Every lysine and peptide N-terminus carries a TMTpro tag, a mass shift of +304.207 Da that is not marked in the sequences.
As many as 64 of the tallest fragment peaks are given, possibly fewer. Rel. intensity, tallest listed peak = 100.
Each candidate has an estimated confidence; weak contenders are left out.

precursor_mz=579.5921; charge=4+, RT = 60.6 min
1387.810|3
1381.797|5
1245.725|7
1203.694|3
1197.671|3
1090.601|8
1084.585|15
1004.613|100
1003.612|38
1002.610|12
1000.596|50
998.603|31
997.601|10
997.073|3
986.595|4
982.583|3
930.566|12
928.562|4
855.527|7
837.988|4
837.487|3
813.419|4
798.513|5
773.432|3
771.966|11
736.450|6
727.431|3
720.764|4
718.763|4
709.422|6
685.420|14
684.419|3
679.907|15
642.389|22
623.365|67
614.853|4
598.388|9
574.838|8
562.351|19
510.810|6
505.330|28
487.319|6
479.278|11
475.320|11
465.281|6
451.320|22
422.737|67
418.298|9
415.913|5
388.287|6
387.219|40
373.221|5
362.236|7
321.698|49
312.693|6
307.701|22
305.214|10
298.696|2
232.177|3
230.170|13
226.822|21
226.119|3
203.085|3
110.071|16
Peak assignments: 451.320 [y1 +K], 510.810 [y6(2+)], 574.838 [y7(2+) +Q], 1245.725 [y8 +P], 623.365 [y8(2+)], 415.913 [y8(3+)], 679.907 [y9(2+) +L], 771.966 [y11(2+) +AL], 837.487 [y12(2+) +M], 418.298 [b1 +I], 505.330 [b2 +S], 642.389 [b3 +H], 321.698 [b3(2+)], 773.432 [b4 +M], 387.219 [b4(2+)], 422.737 [b5(2+) +A], 479.278 [b6(2+) +L], 1002.610 [y6-18], 614.853 [y8-17(2+)], 487.319 [b2-18], 312.693 [b3-18(2+)], 203.085 [int MA], 226.119 [int PQ], 110.071 [immonium H], 305.214 [whole tag], 837.988 [y12(2+) 13C]
Ranking:
#1 ISHMALLPQGQVERK (99%)
Elemental formula: C90[13C]14H177N25[15N]4O27S | Monoisotopic mass: 2314.3441 Da | Mass error: -2.1 ppm | Bond coverage: 10 of 14 | From protein: Succinate dehydrogenase subunit B (sdhB, Q6MRP9) | Protein positions: 187-201 | Species: Bdellovibrio bacteriovorus | Observed mass: 2314.339 Da | Residues the ladder does not order: G10-R14

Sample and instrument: Organism(s): Bdellovibrio bacteriovorus HD100. Sample details: strain: HD100 and K-12 MG1655; material: cell pellet; genotype: wild type; medium: Ca/HEPES buffer. Protein cleavage by trypsin. The spectra were recorded on Orbitrap Fusion Lumos.